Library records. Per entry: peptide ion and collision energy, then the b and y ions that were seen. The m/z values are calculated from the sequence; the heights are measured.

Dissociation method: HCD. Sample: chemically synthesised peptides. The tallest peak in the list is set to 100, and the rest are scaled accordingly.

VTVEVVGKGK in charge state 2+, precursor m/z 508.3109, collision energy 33
147.113 4 y1
201.123 72 b2
204.134 11 y2
294.197 2 y6^2
300.192 4 b3
332.229 11 y3
358.719 2 y7^2
389.251 44 y4
408.253 18 y8^2
429.234 20 b4
458.777 17 y9^2
488.319 55 y5
528.303 6 b5
587.388 63 y6
716.430 100 y7
815.499 89 y8
916.546 35 y9

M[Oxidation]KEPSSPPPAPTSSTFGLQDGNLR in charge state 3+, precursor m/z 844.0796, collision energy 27
175.119 13 y1
276.138 7 b2
288.203 7 y2
387.179 12 b7^2
405.180 26 b3
435.705 18 b8^2
459.267 28 y4
484.231 11 b9^2
502.233 8 b4
510.267 15 y9^2
519.750 16 b10^2
568.276 10 b11^2
574.294 34 y5
618.800 8 b12^2
676.297 59 b6
702.353 49 y6
746.873 82 y14^2
756.356 16 b15^2
773.350 18 b7
815.437 19 y7
829.890 13 b16^2
830.918 18 y16^2
872.458 100 y8
879.444 50 y17^2
914.943 12 b18^2
927.971 83 y18^2
1019.527 63 y9
1038.492 70 b10
1063.529 10 y21^2
1120.575 27 y10
1207.607 20 y11
1294.639 17 y12
1395.686 7 y13
1410.657 5 b14
1492.739 35 y14

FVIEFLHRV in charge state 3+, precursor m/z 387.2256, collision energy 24
118.086 1 y1
206.127 1 y3^2
247.144 16 b2
262.669 1 y4^2
274.187 5 y2
336.203 15 y5^2
360.228 1 b3
400.724 18 y6^2
411.246 22 y3
457.266 100 y7^2
489.271 2 b4
506.801 29 y8^2
524.330 16 y4
636.339 1 b5
671.399 46 y5
800.441 30 y6
913.525 2 y7

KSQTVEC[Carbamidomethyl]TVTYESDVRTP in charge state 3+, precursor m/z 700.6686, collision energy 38
116.071 32 y1
216.134 6 b2
217.118 8 y2
337.179 3 b6^2
344.193 6 b3
373.219 19 y3
445.241 12 b4
472.288 100 y4
544.309 24 b5
587.315 15 y5
673.352 21 b6
674.347 48 y6
803.389 37 y7
833.382 10 b7
934.430 19 b8
966.453 26 y8
1033.498 5 b9
1067.500 32 y9

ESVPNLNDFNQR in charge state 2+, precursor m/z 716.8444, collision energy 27
175.119 1 y1
217.082 5 b2
303.178 1 y2
316.150 2 b3
397.183 1 y6^2
413.203 1 b4
417.220 3 y3
453.725 1 y7^2
510.746 1 y8^2
527.246 1 b5
559.273 100 y9^2
564.289 6 y4
608.807 7 y10^2
640.330 1 b6
679.316 5 y5
754.373 1 b7
793.359 12 y6
869.400 1 b8
906.443 7 y7
1020.486 5 y8
1117.538 33 y9
1216.607 1 y10

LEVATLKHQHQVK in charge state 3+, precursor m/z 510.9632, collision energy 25
147.113 1 y1
243.134 34 b2
246.181 1 y2
320.182 1 y5^2
342.202 4 b3
374.240 1 y3
388.712 2 y6^2
413.239 1 b4
446.766 1 b8^2
452.759 1 y7^2
509.301 2 y8^2
510.795 5 b9^2
511.299 66 y4
514.287 1 b5
559.825 9 y9^2
579.325 1 b10^2
595.344 31 y10^2
627.371 1 b6
639.357 1 y5
643.354 1 b11^2
644.878 100 y11^2
692.888 1 b12^2
709.399 24 y12^2
776.416 3 y6
904.511 1 y7

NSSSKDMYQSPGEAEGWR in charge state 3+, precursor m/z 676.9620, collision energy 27
175.119 7 y1
202.082 20 b2
418.220 11 y3
451.212 100 y8^2
457.190 8 b8^2
494.728 23 y9^2
521.219 5 b9^2
547.262 6 y4
564.735 5 b10^2
618.299 16 y5
747.342 9 y6
750.309 8 b7
804.363 24 y7
901.416 89 y8
913.372 18 b8
914.402 21 y16^2
988.448 33 y9
1041.431 8 b9
1128.463 12 b10

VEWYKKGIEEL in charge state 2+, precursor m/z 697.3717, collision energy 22
132.102 2 y1
229.118 25 b2
261.145 4 y2
390.187 4 y3
415.198 12 b3
560.293 2 y5
567.303 10 b9^2
578.261 4 b4
583.316 100 y9^2
631.824 40 b10^2
647.838 26 y10^2
688.388 33 y6
816.483 12 y7
834.451 4 b6
979.546 18 y8
1004.556 8 b8
1133.599 10 b9
1165.625 23 y9

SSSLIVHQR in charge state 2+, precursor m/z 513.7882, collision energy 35
175.071 13 b2
175.119 18 y1
262.103 13 b3
270.156 6 y4^2
303.178 18 y2
326.698 12 y5^2
375.187 21 b4
383.240 10 y6^2
426.756 21 y7^2
440.236 59 y3
470.272 15 y8^2
488.271 6 b5
539.305 100 y4
652.389 71 y5
765.473 20 y6
852.505 27 y7

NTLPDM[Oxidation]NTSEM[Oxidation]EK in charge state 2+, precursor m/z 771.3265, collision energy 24
147.113 1 y1
216.098 34 b2
276.155 1 y2
329.182 20 b3
423.191 2 y3
426.235 1 b4
501.199 1 y8^2
541.262 1 b5
552.233 1 y4
558.713 1 y9^2
607.239 95 y10^2
639.265 3 y5
663.781 44 y11^2
688.297 1 b6
714.305 2 y12^2
740.313 2 y6
802.340 1 b7
854.356 3 y7
903.388 1 b8
1001.391 3 y8
1116.418 3 y9
1119.462 1 b10
1213.471 100 y10
1266.498 1 b11
1326.555 4 y11
1395.540 1 b12

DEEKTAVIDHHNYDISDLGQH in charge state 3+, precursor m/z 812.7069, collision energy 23
156.077 65 y1
245.077 14 b2
284.135 4 y2
341.157 17 y3
374.119 12 b3
454.241 45 y4
502.214 7 b4
569.268 4 y5
569.772 6 b10^2
603.262 7 b5
638.302 30 b11^2
649.792 34 y11^2
656.300 15 y6
674.299 7 b6
695.323 21 b12^2
718.321 100 y12^2
769.384 22 y7
773.368 11 b7
775.835 11 y13^2
776.855 15 b13^2
832.377 19 y14^2
834.368 26 b14^2
881.911 16 y15^2
884.411 11 y8
886.452 7 b8
890.910 15 b15^2
917.429 29 y16^2
934.427 4 b16^2
967.953 56 y17^2
991.940 57 b17^2
1001.479 36 b9
1032.001 12 y18^2
1047.474 14 y9
1048.482 16 b18^2
1076.993 12 b19^2
1096.522 6 y19^2
1138.537 16 b10
1141.022 46 b20^2
1161.517 20 y10
1298.576 3 y11